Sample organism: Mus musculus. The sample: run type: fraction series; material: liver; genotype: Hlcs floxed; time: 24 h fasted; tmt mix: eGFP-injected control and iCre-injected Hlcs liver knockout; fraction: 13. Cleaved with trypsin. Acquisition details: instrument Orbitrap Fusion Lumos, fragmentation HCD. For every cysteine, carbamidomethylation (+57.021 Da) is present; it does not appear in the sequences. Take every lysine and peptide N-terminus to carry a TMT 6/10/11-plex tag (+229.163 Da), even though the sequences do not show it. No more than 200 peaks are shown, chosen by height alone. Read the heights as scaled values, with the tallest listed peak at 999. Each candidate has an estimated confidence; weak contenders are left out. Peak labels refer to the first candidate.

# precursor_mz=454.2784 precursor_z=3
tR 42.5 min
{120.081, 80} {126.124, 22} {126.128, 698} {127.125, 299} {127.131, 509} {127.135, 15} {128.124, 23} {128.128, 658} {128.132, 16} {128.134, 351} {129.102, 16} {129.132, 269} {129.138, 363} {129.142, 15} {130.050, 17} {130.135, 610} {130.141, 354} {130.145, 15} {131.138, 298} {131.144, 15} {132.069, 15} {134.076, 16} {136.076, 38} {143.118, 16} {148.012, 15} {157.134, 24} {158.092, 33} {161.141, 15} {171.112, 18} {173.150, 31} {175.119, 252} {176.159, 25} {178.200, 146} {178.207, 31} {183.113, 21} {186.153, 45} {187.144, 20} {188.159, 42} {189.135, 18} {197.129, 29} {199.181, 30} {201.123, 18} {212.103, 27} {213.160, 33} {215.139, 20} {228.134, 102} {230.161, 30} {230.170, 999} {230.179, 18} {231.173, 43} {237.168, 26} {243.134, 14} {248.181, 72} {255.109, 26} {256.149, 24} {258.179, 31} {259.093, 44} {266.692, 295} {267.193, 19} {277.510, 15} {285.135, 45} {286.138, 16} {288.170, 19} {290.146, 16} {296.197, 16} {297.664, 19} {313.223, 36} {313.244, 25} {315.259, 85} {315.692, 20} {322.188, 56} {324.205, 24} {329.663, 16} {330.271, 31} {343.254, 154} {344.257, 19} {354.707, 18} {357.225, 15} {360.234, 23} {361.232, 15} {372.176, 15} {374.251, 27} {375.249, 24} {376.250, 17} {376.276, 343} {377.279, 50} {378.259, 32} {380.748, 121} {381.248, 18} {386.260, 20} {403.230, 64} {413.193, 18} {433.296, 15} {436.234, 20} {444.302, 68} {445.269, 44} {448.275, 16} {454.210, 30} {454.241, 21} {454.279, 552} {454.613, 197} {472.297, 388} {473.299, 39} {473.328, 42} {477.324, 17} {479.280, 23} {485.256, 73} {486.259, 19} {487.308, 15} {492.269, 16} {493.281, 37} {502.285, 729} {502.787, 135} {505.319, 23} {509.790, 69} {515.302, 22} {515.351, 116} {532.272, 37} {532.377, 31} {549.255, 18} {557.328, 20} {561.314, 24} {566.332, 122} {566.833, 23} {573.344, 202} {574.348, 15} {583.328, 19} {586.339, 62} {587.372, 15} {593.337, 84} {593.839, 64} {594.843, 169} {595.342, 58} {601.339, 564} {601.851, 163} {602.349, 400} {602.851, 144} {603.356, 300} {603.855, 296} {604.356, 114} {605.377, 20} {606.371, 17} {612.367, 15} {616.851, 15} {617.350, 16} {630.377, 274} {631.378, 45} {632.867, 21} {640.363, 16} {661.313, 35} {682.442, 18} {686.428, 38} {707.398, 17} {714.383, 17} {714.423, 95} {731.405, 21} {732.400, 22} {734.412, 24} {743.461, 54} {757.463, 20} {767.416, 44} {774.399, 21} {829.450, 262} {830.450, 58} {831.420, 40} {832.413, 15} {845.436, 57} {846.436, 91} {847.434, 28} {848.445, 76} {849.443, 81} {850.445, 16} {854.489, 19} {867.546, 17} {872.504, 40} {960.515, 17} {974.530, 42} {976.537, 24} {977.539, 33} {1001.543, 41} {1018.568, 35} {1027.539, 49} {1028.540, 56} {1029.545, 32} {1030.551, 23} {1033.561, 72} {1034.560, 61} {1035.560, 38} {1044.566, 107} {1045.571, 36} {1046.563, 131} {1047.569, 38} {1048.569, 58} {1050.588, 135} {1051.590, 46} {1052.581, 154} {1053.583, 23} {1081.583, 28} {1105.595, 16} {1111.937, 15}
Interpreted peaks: 376.276: y1 +K, 532.377: y2 +R, 266.692: y2^2, 324.205: y3^2 +D, 380.748: y4^2 +I, 445.269: y5^2 +E, 1018.568: y6 +E, 509.790: y6^2, 343.254: b1 +L, 472.297: b2 +E, 601.339: b3 +E, 714.423: b4 +I, 829.450: b5 +D, 493.281: b6^2 +R, 515.351: y2-NH3, 258.179: y2-NH3^2, 630.377: y3-NH3, 315.692: y3-NH3^2, 743.461: y4-NH3, 872.504: y5-NH3, 1001.543: y6-NH3, 583.328: b3-H2O, 315.259: a1, 444.302: a2, 573.344: a3, 686.428: a4, 448.275: p-H2O^3, 454.279: p^3, 372.176: int. EEI, 230.170: cleaved tag, 126.124: reporter ion, 126.128: reporter ion, 127.125: reporter ion, 127.131: reporter ion, 127.135: reporter ion, 128.124: reporter ion, 128.128: reporter ion, 128.132: reporter ion, 128.134: reporter ion, 129.132: reporter ion, 129.138: reporter ion, 129.142: reporter ion, 130.135: reporter ion, 130.141: reporter ion, 130.145: reporter ion, 131.138: reporter ion, 131.144: reporter ion, 231.173: cleaved tag isotope, 267.193: y2^2 isotope, 344.257: b1 isotope, 377.279: y1 isotope, 381.248: y4^2 isotope, 454.613: p^3 isotope, 473.299: b2 isotope, 574.348: a3 isotope, 631.378: y3-NH3 isotope, 830.450: b5 isotope
Best candidate: LEEIDRK - high
Mods: only the fixed ones
Monoisotopic mass: 1359.8128 Da
Precursor mass error: +0.4 ppm
Share of listed intensity explained: 58%
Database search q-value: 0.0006
Protein: Signal transducing adapter molecule 2 (Stam2, O88811)
Residues: 337-343
Precursor neutral mass: 1359.813 Da